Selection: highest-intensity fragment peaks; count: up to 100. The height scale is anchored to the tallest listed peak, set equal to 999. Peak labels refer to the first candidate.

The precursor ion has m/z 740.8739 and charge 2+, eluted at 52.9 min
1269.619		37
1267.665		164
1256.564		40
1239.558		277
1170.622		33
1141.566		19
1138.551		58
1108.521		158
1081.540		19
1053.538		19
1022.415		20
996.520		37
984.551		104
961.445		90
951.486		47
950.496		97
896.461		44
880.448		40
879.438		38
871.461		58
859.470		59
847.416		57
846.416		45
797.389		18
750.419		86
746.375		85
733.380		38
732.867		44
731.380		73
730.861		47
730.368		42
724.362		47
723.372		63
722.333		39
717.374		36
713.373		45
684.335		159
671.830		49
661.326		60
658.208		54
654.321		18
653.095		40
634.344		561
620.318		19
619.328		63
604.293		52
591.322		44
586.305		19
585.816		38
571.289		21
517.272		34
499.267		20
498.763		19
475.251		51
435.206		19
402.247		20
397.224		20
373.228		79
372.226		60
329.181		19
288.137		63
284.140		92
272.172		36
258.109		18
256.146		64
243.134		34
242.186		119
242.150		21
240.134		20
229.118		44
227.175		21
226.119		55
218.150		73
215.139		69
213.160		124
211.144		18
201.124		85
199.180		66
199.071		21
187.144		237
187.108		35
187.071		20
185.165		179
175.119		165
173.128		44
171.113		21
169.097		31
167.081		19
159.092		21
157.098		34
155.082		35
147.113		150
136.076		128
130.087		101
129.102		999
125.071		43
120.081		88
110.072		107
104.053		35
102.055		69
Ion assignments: y1 (147.11); y2 (218.15); y4 (475.25); y5 (604.29); y6 (717.37); y7 (846.42); y8 (961.45); y9 (1108.52); y10 (1239.56); y11++ (684.34); b2 (242.19); b3 (373.23); y1-H2O (129.10); y1-NH3 (130.09); y2-NH3 (201.12); y3-H2O (329.18); imm E (102.06); imm M (104.05); imm F (120.08)
Suggested sequence: IKMFDELEQEAK
Assignment confidence: confident, 99%
Modifications: none
Elemental formula: C65H105N15O22S
Explained intensity: 36%
Source protein: Ankyrin-2 (ANK2, Q01484)
Organism: Homo sapiens
Precursor neutral mass: 1479.733 Da
Order taken from the database: Q9-E10
Probably mixed in: TIPWLEDRVPQK (2+, m/z 741.41): b2 (215.14); y3 (372.23); y7 (871.46); y8 (984.55); y9 (1170.62)

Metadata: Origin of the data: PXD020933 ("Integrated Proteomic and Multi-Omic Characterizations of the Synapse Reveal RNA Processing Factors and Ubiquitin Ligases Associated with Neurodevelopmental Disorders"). Organisms in this study: Homo sapiens and Mus musculus. Sample details: strain: hiPSC-derived induced neurons; material: induced neurons; time: 3 weeks; extract: postsynaptic density fraction. Protease: trypsin. Precursors were fragmented using HCD; instrument: Q Exactive.